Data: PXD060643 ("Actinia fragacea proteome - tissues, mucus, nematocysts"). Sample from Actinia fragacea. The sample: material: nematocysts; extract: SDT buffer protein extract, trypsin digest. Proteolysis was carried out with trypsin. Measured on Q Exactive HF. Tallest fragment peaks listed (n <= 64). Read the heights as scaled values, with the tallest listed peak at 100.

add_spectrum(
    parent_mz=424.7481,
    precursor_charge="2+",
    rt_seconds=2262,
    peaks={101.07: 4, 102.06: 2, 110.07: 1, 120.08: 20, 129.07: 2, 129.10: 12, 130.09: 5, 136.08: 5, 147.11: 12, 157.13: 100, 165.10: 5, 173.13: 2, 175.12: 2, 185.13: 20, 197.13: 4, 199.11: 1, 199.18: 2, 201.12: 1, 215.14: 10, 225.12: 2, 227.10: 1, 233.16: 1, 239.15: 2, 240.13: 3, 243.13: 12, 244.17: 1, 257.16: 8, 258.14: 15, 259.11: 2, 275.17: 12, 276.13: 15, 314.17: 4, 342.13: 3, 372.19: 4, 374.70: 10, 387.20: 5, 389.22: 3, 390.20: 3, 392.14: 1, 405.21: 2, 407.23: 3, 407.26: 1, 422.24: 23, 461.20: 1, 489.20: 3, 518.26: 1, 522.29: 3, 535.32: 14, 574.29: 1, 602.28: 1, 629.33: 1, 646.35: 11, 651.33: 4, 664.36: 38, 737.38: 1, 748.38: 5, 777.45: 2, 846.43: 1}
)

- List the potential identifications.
  AIEIFQK
Match confidence: almost certain, 99%

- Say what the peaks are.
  [(101.07, "Imm-Q"), (102.06, "Imm-E"), (120.08, "Imm-F"), (129.10, "y1-H2O"), (130.09, "y1-NH3"), (147.11, "y1"), (157.13, "a2"), (185.13, "b2"), (215.14, "int. IE-CO"), (225.12, "int. IE-H2O"), (243.13, "int. IE"), (257.16, "y2-H2O"), (258.14, "y2-NH3"), (275.17, "y2"), (276.13, "int. FQ"), (314.17, "b3"), (372.19, "int. EIF-H2O"), (389.22, "int. IFQ"), (390.20, "int. EIF"), (405.21, "y3-NH3"), (422.24, "y3"), (518.26, "int. EIFQ"), (535.32, "y4"), (646.35, "y5-H2O"), (664.36, "y5"), (777.45, "y6")]

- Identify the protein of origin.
  Glutamate dehydrogenase (LOC116301251, A0A6P8IH17, Actinia tenebrosa), residues 396 to 402.

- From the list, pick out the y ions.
  y1, y2, y3, y4, y5 and y6.

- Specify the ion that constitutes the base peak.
  The ion observed at m/z 157.13 is a2. It represents the first 2 residues (AI), charge 1+, minus CO.

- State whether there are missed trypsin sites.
  None were missed.